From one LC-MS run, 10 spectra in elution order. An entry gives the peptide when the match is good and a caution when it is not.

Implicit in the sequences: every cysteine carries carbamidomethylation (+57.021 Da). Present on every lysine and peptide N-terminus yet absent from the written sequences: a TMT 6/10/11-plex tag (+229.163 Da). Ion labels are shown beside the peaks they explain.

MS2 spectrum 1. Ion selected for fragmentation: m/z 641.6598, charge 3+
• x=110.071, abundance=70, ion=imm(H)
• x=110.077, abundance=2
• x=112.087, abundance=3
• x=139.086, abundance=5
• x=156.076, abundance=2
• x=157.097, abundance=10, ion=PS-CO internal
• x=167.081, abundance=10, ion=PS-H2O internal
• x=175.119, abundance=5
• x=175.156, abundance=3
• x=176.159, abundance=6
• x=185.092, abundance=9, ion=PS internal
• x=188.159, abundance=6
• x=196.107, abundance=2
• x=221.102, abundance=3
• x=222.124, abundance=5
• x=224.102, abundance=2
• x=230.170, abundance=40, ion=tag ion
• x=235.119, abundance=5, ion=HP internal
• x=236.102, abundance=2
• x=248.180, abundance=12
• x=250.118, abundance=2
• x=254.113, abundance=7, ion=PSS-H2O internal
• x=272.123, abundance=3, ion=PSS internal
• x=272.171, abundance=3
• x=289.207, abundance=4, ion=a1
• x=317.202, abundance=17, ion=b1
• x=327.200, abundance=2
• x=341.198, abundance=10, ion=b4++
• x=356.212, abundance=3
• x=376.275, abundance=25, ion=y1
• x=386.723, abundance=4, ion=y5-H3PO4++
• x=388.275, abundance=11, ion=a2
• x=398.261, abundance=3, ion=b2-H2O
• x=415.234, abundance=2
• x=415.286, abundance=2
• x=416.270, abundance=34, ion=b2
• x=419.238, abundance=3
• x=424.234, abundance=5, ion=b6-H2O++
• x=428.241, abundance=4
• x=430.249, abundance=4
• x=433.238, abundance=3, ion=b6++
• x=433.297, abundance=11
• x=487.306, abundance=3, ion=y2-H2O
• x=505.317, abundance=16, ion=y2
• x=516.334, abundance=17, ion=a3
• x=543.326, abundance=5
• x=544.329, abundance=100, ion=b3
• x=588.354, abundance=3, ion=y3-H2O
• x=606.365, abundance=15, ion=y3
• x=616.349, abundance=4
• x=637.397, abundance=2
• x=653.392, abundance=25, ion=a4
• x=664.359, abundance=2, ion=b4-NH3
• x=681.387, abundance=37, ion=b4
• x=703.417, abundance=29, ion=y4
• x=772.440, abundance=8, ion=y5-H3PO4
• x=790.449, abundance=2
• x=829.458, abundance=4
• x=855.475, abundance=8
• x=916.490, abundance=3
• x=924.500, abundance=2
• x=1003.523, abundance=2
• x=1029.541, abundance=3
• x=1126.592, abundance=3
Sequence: SVQHPSSTS[Phospho]PTEK
Confidence: 55%
Alternative assignments: SVQHPS[Phospho]STSPTEK (20%); SVQHPSST[Phospho]SPTEK (10%); SVQHPSS[Phospho]TSPTEK (10%)
Precursor neutral mass: 1921.958 Da

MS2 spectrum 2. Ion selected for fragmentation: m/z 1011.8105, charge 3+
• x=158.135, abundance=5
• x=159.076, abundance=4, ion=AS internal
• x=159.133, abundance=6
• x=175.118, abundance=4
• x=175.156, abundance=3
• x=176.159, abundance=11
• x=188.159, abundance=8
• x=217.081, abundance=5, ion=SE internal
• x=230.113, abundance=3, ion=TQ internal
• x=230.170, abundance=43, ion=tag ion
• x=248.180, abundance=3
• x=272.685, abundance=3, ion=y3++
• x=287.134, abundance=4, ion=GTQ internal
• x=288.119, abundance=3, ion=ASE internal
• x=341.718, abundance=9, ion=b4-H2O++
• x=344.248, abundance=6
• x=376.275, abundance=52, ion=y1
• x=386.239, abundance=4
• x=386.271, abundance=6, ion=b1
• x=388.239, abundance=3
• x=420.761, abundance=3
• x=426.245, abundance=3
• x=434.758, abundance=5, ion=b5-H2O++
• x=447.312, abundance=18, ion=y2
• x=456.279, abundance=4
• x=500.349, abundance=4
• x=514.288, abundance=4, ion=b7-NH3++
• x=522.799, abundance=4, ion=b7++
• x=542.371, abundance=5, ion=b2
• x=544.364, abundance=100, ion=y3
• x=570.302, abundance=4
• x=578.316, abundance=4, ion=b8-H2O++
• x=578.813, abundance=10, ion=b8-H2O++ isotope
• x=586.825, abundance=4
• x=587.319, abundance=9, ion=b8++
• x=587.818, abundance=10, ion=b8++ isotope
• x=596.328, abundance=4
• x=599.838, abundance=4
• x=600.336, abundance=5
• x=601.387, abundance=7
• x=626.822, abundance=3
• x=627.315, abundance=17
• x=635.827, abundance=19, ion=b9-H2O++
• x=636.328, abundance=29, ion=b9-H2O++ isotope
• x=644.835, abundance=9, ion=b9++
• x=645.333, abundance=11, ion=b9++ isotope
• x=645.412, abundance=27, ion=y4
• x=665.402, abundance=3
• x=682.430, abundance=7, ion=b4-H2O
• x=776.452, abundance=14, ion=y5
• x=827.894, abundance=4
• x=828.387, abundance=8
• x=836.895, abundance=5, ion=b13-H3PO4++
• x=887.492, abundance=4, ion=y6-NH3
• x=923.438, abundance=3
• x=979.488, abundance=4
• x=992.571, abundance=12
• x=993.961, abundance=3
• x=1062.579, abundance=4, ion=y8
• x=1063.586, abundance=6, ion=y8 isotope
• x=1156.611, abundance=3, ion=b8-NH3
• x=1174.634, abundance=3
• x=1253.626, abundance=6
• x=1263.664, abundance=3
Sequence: RRASWASEN[Deamidated]GET[Phospho]DAEGTQMTPAK picked at isotope +1
Confidence: 90%
Alternative assignments: none
Elemental formula: C117[13C]8H201N34[15N]2O47PS; Bond coverage: 11 of 22; Precursor neutral mass: 3032.410 Da (M+1 peak)

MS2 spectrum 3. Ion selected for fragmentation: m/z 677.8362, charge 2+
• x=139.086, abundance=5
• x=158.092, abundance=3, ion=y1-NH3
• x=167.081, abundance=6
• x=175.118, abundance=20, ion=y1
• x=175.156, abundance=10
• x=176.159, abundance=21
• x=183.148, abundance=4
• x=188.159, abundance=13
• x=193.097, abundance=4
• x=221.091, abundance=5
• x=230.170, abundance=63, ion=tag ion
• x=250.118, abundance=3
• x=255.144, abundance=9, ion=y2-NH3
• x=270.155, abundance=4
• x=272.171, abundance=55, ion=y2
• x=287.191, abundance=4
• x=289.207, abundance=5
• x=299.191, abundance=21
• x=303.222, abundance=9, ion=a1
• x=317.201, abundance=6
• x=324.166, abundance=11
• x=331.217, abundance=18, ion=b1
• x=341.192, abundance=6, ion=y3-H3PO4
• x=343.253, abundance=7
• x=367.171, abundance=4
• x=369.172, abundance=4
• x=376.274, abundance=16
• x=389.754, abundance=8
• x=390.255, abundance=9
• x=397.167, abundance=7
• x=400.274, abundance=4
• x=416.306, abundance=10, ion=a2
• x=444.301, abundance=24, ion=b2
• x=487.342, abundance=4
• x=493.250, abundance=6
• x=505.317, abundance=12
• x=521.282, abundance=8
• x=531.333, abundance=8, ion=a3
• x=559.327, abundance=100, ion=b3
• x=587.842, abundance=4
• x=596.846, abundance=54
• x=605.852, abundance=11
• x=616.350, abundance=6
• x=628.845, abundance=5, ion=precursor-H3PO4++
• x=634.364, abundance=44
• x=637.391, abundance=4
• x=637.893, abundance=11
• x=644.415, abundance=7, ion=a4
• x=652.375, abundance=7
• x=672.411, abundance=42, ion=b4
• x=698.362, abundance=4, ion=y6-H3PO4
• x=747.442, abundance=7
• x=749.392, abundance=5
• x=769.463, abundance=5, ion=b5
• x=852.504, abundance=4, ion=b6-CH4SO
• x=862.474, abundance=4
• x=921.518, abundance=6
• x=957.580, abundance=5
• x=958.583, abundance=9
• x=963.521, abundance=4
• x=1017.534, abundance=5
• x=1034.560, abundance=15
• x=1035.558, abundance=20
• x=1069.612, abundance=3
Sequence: TIDLPM[Oxidation]S[Phospho]PR
Confidence: 99%
Alternative assignments: none
Elemental formula: C52[13C]4H97N13[15N]O20PS; Bond coverage: 7 of 8; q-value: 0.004; Precursor neutral mass: 1353.658 Da

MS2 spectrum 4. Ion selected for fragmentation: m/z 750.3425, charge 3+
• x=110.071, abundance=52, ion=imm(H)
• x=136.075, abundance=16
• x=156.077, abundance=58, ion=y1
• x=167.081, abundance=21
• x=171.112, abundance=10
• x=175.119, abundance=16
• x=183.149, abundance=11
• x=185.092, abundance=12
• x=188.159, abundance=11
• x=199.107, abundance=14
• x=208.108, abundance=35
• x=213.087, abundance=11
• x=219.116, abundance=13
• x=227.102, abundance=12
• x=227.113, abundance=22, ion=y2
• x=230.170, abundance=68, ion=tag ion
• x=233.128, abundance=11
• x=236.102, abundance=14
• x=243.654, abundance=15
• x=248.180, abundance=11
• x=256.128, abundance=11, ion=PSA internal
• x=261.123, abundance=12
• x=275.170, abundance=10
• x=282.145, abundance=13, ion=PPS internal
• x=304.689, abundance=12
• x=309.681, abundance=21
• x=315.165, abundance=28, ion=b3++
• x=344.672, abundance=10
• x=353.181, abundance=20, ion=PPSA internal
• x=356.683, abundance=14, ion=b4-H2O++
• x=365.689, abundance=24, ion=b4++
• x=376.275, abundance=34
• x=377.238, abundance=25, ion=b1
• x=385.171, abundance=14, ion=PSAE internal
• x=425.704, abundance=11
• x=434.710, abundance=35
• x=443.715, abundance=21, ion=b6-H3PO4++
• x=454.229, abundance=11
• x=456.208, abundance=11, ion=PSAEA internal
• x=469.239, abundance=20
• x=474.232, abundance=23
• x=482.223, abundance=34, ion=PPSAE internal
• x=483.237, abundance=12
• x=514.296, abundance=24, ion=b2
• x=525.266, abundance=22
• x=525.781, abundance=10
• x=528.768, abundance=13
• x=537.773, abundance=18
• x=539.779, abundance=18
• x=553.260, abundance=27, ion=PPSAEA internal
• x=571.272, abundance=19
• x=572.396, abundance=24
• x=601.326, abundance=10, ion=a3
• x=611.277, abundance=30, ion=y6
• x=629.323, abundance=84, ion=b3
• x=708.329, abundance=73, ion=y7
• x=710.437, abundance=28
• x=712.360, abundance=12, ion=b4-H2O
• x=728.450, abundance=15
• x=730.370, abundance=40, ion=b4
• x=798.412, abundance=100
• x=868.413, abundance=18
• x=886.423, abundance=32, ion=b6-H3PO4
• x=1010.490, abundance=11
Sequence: FHDTSS[Phospho]PLM[Oxidation]VTPPSAEAH
Confidence: 85%
Alternative assignments: FHDTS[Phospho]SPLM[Oxidation]VTPPSAEAH (10%)
Elemental formula: C92[13C]4H147N23[15N]O34PS; Bond coverage: 8 of 17; Precursor neutral mass: 2248.006 Da

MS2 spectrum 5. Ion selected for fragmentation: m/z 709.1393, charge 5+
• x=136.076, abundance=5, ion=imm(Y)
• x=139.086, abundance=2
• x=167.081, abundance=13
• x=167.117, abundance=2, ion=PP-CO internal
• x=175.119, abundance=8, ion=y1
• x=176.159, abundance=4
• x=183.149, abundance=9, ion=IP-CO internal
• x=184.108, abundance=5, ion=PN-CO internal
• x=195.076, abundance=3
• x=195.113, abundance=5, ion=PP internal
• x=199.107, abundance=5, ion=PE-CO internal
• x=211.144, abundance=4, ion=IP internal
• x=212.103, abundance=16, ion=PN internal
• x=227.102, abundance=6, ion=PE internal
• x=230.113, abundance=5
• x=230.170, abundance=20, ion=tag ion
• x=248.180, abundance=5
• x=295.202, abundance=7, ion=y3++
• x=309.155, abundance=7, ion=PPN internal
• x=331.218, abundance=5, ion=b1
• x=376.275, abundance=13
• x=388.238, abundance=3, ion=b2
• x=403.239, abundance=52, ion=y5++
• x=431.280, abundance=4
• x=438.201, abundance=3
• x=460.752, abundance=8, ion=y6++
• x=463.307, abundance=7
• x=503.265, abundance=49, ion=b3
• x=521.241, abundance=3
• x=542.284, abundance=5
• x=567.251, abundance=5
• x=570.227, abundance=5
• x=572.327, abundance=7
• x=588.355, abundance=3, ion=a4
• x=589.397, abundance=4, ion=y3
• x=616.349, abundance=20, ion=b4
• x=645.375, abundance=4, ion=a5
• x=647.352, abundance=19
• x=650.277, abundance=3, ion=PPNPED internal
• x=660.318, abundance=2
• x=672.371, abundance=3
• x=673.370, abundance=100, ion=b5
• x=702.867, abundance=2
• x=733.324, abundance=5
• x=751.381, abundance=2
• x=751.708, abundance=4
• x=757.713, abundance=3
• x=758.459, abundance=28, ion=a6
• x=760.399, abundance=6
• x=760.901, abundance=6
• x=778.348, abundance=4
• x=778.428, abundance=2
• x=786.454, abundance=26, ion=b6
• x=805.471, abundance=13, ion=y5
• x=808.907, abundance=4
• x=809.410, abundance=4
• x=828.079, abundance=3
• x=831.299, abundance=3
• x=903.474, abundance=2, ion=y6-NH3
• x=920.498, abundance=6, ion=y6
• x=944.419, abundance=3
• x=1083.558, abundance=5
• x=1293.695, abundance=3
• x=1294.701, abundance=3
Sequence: TGDLGIPPNPEDRS[Phospho]PSPEPIY[Phospho]N[Deamidated]SEGKR
Confidence: 90%
Alternative assignments: none
Elemental formula: C141[13C]8H237N37[15N]2O56P2; Bond coverage: 10 of 26; Precursor neutral mass: 3540.660 Da

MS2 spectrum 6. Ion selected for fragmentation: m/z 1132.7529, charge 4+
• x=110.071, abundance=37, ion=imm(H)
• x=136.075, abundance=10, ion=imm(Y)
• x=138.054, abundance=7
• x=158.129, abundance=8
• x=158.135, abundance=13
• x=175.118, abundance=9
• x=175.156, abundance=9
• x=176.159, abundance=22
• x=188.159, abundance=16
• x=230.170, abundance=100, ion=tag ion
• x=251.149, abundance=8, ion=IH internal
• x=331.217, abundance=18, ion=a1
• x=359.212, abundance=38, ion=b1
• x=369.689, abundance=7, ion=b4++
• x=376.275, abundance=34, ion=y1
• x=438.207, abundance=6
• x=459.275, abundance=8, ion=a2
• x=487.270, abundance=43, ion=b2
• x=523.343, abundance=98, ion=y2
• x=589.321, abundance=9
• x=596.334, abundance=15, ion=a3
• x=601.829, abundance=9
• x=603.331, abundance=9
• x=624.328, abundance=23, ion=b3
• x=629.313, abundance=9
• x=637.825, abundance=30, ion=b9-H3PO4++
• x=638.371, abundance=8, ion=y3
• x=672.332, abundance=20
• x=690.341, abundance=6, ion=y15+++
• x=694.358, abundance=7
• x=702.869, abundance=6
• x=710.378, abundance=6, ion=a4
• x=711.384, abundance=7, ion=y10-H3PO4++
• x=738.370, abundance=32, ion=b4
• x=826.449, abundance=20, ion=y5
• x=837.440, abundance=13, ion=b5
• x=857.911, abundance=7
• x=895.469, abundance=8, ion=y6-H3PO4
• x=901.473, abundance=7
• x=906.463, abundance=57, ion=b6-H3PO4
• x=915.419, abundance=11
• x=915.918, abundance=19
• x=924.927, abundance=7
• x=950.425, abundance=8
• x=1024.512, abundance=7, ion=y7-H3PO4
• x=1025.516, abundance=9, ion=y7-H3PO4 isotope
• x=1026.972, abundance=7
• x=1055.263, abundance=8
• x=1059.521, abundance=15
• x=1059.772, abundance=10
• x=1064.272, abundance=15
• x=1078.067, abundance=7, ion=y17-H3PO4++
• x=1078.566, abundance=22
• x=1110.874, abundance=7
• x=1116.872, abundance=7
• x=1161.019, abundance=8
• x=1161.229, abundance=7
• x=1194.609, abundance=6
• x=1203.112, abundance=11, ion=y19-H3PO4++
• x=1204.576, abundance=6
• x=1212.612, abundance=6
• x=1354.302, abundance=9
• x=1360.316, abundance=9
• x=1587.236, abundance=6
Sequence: EQHNVS[Phospho]PRDS[Phospho]AEGNDSYPSGIHLELQRES[Phospho]STDFK
Confidence: 55%
Alternative assignments: EQHNVS[Phospho]PRDSAEGNDS[Phospho]YPSGIHLELQRES[Phospho]STDFK (20%); EQHNVS[Phospho]PRDSAEGNDSY[Phospho]PSGIHLELQRES[Phospho]STDFK (10%)
Precursor neutral mass: 4526.982 Da

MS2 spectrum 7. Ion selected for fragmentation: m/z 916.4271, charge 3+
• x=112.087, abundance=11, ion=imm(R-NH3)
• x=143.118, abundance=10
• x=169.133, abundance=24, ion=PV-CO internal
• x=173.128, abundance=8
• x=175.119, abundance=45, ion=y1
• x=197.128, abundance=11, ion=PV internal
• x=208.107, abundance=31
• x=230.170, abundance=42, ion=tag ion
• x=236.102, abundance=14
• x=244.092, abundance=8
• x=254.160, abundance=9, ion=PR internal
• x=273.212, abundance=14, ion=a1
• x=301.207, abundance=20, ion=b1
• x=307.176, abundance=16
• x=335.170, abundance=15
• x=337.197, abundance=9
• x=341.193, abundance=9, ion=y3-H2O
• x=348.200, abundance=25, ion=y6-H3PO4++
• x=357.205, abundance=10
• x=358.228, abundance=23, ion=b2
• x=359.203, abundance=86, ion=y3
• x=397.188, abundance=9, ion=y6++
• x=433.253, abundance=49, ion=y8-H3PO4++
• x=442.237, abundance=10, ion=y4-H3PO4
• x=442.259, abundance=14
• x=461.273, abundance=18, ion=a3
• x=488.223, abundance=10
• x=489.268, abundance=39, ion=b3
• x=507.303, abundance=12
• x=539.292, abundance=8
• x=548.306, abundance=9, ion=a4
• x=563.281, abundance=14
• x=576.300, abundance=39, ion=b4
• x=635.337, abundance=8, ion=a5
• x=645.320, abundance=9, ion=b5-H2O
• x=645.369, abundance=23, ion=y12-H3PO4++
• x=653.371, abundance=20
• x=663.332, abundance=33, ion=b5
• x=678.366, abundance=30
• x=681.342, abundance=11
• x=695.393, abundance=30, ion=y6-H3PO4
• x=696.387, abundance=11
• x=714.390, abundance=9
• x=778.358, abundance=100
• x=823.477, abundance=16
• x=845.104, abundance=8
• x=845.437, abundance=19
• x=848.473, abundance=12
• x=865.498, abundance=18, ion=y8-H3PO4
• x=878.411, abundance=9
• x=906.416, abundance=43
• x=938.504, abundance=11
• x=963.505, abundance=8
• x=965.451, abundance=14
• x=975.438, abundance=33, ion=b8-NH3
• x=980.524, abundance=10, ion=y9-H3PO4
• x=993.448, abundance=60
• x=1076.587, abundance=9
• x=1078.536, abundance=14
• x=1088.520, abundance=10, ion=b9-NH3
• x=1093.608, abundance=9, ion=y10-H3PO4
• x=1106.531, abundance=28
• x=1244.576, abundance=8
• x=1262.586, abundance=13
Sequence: AGMSSNQSISS[Phospho]PVLDAVPRT[Phospho]PSR picked at isotope +1
Confidence: 65%
Alternative assignments: AGMSSNQSIS[Phospho]SPVLDAVPRT[Phospho]PSR picked at isotope +1 (20%); AGMSSNQS[Phospho]ISSPVLDAVPRT[Phospho]PSR picked at isotope +1 (5%)
Precursor neutral mass: 2746.259 Da (M+1 peak)

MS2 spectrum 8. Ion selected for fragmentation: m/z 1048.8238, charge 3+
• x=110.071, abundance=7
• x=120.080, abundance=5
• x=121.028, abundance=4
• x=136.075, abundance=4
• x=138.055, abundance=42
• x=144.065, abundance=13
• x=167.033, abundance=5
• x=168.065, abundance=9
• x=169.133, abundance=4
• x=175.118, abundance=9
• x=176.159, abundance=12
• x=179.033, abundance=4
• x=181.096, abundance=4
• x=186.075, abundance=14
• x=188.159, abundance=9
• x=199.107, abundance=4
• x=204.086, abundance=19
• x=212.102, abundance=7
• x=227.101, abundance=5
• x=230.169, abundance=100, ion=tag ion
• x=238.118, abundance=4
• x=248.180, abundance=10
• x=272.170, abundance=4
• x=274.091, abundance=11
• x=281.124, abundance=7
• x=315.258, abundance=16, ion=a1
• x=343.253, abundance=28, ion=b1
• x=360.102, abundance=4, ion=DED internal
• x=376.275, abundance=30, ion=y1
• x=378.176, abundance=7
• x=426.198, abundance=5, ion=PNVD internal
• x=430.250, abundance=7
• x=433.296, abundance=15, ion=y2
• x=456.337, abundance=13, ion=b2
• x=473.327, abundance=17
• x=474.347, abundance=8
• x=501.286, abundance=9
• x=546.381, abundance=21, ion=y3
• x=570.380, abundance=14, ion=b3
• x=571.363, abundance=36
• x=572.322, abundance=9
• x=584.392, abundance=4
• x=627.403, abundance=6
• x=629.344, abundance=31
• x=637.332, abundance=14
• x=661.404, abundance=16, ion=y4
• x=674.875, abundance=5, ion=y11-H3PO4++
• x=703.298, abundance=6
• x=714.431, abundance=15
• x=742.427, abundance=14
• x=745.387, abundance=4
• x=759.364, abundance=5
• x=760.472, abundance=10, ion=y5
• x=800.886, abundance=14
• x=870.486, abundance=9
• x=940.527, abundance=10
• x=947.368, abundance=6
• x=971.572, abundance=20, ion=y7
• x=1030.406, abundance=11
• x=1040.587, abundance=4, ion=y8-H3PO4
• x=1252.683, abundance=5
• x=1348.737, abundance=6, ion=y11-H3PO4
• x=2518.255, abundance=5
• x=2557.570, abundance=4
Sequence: LLNSTNREDEDT[Phospho]PPNS[Phospho]PNVDLGK picked at isotope +1
Confidence: 90%
Alternative assignments: LLNS[Phospho]TNREDEDTPPNS[Phospho]PNVDLGK picked at isotope +1 (5%)
Elemental formula: C120[13C]8H211N33[15N]2O52P2; Bond coverage: 9 of 22; Precursor neutral mass: 3143.450 Da (M+1 peak)

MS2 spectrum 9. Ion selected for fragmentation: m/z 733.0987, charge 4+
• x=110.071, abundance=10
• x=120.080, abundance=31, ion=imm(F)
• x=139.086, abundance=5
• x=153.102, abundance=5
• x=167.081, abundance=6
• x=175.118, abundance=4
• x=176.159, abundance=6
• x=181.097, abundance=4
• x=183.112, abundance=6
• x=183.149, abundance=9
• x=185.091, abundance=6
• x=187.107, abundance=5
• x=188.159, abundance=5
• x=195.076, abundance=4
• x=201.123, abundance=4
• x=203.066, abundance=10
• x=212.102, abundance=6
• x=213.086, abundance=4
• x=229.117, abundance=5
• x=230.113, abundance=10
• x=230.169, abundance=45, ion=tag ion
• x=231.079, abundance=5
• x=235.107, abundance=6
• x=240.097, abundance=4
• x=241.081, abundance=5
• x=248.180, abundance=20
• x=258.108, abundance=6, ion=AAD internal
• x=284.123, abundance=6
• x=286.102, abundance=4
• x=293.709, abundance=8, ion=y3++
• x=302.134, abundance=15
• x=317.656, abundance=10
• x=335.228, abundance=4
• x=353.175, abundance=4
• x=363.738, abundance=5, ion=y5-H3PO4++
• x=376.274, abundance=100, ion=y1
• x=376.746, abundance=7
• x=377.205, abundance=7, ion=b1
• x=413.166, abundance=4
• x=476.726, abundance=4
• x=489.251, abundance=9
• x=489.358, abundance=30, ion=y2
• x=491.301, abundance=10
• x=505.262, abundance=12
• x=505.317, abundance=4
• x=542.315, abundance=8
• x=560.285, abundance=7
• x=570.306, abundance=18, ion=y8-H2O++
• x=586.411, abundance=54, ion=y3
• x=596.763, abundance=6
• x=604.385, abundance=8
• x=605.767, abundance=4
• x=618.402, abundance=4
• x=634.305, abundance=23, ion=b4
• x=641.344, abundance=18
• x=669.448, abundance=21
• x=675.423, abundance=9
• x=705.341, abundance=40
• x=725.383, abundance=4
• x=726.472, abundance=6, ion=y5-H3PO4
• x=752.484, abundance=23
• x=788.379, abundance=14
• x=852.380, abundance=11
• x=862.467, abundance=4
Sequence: M[Oxidation]AADDDNGDGTSLFDVFSAS[Phospho]PLK picked at isotope +2
Confidence: 45%
Alternative assignments: M[Oxidation]AADDDN[Deamidated]GDGTSLFDVFSAS[Phospho]PLK picked at isotope +1 (25%)
Precursor neutral mass: 2928.366 Da (M+2 peak)

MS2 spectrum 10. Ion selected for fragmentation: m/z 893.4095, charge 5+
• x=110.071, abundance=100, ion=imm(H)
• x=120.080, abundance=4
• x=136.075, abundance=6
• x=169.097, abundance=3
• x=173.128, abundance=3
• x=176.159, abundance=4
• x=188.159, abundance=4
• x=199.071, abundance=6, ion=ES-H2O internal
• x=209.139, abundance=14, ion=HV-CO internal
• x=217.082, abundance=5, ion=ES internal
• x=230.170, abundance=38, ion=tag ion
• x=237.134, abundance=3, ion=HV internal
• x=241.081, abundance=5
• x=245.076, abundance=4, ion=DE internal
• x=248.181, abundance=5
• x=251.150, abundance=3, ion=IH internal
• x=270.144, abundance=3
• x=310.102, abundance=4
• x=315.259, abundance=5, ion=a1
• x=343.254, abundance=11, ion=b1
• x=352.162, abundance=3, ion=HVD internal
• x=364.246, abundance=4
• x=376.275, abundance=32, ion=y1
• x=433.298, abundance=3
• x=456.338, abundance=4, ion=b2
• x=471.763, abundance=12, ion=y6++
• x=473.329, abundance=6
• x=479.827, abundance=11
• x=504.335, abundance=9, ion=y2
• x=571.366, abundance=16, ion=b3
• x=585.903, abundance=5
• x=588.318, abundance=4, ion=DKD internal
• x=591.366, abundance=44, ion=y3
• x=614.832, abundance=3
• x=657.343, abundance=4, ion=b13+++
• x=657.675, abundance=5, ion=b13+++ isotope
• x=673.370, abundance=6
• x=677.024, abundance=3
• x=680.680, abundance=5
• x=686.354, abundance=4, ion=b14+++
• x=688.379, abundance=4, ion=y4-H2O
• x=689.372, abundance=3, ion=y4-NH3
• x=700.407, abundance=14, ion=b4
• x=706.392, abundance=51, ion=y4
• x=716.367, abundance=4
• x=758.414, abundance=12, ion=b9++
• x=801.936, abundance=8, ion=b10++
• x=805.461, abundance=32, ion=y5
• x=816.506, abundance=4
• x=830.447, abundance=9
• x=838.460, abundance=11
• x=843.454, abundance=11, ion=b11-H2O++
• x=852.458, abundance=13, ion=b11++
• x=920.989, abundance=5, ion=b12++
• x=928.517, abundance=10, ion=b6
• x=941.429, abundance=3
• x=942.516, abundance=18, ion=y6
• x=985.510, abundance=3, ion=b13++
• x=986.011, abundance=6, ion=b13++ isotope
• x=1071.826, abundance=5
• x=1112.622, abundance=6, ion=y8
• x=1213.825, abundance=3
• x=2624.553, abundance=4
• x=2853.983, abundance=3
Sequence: ILDELDKDDSTHESLS[Phospho]QES[Phospho]ESEEDGIHVDSQK picked at isotope +1
Confidence: 15%
Alternative assignments: ILDELDKDDSTHESLSQES[Phospho]ES[Phospho]EEDGIHVDSQK picked at isotope +1 (15%); ILDELDKDDSTHES[Phospho]LS[Phospho]QESESEEDGIHVDSQK picked at isotope +1 (15%); ILDELDKDDSTHESLS[Phospho]QESES[Phospho]EEDGIHVDSQK picked at isotope +1 (15%)
Precursor neutral mass: 4462.011 Da (M+1 peak)

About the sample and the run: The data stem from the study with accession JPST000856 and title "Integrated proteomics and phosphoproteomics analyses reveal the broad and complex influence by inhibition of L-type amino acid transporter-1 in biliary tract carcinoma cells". The sample is from Homo sapiens. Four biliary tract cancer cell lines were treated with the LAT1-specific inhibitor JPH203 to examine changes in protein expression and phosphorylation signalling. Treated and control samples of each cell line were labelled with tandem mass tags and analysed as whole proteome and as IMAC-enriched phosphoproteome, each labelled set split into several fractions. Digestion protease: trypsin. Spectra from Q Exactive.